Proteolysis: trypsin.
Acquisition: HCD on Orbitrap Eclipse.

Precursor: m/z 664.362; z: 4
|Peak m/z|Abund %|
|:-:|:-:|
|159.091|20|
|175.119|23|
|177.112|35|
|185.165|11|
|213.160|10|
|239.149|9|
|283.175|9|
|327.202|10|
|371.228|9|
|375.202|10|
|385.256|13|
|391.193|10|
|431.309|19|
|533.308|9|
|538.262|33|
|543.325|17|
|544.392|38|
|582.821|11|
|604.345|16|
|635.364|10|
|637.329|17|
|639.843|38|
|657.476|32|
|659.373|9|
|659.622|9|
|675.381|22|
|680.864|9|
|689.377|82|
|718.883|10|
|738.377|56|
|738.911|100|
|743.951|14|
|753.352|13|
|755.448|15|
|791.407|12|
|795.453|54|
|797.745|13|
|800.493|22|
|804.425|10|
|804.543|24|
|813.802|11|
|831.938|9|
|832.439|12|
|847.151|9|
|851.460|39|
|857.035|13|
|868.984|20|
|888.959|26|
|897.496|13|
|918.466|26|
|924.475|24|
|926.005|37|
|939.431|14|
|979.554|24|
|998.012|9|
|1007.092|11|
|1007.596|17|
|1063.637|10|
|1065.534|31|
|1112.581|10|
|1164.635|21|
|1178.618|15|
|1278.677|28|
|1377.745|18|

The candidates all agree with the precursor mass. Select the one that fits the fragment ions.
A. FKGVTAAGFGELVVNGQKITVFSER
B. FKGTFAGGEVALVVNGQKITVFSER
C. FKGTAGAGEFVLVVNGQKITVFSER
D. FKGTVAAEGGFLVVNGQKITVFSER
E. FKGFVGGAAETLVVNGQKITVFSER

Best fit: D
Count of matched b and y ions: 20 for A, 17 for B, 17 for C, 25 for D and 17 for E.

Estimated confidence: 99%
Peak labels:
738.911 y13++
689.377 y12++
738.377 y6
795.453 y14++
851.460 y7
639.843 y11++
926.005 y17++
538.262 y4
1065.534 b11
1278.677 y11
918.466 b10
979.554 y8
175.119 y1
675.381 b7
1164.635 y10
868.984 y15++
1377.745 y12
637.329 y5
604.345 b6
1178.618 b12
897.496 y16++
582.821 y10++
185.165 LV-CO internal
375.202 GGFL internal
804.425 b8
213.160 LV internal
391.193 y3
680.864 y12-NH3++
533.308 b5